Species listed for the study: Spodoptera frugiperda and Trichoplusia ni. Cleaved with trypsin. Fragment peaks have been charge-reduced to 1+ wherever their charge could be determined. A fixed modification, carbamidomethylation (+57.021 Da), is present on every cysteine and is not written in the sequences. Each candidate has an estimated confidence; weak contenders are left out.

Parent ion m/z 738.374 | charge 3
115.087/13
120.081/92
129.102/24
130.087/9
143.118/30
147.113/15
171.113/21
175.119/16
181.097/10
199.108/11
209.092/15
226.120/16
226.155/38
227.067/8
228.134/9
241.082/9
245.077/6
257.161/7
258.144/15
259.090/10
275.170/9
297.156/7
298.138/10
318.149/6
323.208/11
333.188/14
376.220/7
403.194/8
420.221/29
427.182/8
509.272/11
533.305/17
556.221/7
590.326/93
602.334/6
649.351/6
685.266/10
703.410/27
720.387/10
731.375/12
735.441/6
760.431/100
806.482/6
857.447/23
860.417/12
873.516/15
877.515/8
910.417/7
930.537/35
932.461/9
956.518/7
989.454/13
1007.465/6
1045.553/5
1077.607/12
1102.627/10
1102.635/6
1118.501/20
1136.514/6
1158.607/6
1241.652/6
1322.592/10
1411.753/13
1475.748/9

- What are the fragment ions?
  imm. F at 120.081, internal-GL-CO at 143.118, internal-GL at 171.113, y1 at 175.119, a2 at 199.108, b2-H2O at 209.092, internal-PK at 226.155, internal-GLG at 228.134, internal-GLS at 258.144, internal-PAE at 298.138, internal-PPK at 323.208, y3 at 333.188, y4-NH3 at 403.194, y4 at 420.221, internal-PAEE at 427.182, y5 at 533.305, y6 at 590.326, b6-H2O at 602.334, internal-PAEEEE at 685.266, y7 at 703.410, b7-H2O at 731.375, y8 at 760.431, b8-H2O at 860.417, y9 at 873.516, y10 at 930.537, b18-NH3^2+ at 932.461, b9-H2O at 989.454, b9 at 1007.465, y11 at 1077.607, b10-H2O at 1118.501, b10 at 1136.514, b12-H2O at 1322.592

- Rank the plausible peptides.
  EPPKPAEEEEFGLGLGLSGTR
Assignment confidence: 99%

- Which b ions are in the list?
  b9 and b10.

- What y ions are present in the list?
  y1, y3, y4, y5, y6, y7, y8, y9, y10 and y11.

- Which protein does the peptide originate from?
  Protein argonaute-2 isoform X1 (LOC118265413, A0A9R0F667, Spodoptera frugiperda), residues 156 to 176 (not unique: other genes encoding it, 3).

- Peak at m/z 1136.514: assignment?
  m/z 1136.514 corresponds to b10, i.e. the first 10 residues (EPPKPAEEEE), charge 1+.